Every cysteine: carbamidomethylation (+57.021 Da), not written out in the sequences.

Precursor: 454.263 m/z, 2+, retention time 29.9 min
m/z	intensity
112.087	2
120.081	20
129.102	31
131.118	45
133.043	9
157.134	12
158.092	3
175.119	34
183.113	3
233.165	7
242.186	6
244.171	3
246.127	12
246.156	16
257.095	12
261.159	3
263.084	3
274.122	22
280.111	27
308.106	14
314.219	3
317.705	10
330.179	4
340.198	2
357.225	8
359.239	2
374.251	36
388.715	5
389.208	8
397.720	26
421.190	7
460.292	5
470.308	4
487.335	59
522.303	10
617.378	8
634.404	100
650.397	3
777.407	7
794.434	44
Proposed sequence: LCFLKAR 99%
Molecular formula: C41H70N12O9S | Intensity explained: 79% | Backbone bonds with an ion: 6 of 6 | Neutral mass: 906.511 Da | Order not shown by the fragments: none
Peak assignments:
immonium R-NH3	112.087
immonium F	120.081
immonium C(cam)	133.043
y1-NH3	158.092
y1	175.119
internal FL-CO	233.165
internal LK	242.186
y4^2	244.171
a2	246.127
y2	246.156
internal FL	261.159
b2	274.122
internal CF-CO	280.111
internal CF	308.106
y5^2	317.705
y3-NH3	357.225
y3	374.251
y6-NH3^2	389.208
y6^2	397.720
b3	421.190
internal FLKA	460.292
y4-NH3	470.308
y4	487.335
y5-NH3	617.378
y5	634.404
y6-NH3	777.407
y6	794.434

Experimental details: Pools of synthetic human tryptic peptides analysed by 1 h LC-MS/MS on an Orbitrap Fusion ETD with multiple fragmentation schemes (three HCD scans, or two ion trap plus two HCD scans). Dissociation method: HCD. Source: synthetic peptides.